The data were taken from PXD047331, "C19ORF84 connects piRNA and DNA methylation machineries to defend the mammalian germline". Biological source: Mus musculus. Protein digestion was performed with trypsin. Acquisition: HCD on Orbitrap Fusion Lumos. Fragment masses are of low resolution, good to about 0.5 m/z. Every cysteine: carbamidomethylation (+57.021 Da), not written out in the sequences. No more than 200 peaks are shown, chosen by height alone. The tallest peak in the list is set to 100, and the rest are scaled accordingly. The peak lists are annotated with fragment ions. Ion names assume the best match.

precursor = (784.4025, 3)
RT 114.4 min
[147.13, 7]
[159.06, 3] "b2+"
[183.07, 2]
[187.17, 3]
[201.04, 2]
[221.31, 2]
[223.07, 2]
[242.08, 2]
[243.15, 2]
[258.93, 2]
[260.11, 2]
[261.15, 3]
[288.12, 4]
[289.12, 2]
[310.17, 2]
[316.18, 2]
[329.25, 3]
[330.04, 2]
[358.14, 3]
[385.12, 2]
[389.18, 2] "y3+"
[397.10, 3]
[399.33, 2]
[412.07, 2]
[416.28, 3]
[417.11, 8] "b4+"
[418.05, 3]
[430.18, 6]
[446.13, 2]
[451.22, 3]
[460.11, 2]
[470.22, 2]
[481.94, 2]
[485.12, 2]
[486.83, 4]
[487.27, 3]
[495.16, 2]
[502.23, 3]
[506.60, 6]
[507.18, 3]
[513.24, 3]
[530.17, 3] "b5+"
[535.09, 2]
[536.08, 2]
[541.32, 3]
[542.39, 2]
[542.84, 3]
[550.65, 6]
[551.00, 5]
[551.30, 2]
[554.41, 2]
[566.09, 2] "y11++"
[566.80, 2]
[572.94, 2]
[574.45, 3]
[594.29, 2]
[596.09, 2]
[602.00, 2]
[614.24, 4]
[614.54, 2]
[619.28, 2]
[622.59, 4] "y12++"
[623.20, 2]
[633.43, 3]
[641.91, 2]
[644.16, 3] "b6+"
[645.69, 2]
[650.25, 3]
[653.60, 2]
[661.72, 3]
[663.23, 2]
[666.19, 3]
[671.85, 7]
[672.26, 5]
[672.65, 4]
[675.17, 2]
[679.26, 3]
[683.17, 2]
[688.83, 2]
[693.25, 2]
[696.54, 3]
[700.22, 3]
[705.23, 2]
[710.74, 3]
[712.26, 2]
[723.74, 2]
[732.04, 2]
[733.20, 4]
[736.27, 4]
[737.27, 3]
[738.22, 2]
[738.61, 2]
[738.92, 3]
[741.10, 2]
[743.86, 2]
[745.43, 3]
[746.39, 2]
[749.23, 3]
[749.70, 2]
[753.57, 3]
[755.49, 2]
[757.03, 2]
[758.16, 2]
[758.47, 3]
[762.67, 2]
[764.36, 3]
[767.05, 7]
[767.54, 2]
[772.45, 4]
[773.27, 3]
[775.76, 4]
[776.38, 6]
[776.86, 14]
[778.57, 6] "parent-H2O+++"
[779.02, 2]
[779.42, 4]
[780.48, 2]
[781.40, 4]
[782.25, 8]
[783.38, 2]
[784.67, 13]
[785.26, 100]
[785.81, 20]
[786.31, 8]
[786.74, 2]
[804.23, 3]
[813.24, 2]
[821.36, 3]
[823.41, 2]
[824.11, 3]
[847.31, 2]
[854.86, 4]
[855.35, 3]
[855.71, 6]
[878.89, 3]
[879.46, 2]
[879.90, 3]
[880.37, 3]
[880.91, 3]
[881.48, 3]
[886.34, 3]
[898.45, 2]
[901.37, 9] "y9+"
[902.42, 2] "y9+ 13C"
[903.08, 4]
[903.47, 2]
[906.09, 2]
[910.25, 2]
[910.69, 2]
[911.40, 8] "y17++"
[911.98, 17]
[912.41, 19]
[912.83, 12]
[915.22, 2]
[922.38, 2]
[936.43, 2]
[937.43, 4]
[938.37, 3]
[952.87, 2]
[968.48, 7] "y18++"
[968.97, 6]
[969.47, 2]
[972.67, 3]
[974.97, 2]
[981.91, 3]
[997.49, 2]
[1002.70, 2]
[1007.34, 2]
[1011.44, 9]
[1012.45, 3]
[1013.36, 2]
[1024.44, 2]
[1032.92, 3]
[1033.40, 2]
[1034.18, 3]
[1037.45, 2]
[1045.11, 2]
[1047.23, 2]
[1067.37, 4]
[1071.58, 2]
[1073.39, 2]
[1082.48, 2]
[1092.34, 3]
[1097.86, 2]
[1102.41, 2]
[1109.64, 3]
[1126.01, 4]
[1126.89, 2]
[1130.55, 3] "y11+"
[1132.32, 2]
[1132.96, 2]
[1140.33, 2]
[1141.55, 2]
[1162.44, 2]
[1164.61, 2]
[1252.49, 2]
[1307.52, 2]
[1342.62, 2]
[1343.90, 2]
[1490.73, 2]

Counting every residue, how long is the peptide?
22 residues in total.

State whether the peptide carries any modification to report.
Yes, the following: oxidation on M9.

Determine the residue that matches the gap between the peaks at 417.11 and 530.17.
The peaks are 113.06 apart, matching leucine or isoleucine (L/I) with residue mass 113.08.

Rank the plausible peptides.
* TGEEINFGM[+15.9949]LITKPASEGATLR | 99%

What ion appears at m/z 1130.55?
The ion observed at m/z 1130.55 is y11+. It represents the last 11 residues (TKPASEGATLR), charge 1+.

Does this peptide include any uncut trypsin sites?
The peptide contains none.

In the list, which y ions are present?
y3, y9, y11, y12, y17 and y18.

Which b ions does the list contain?
b2, b4, b5 and b6.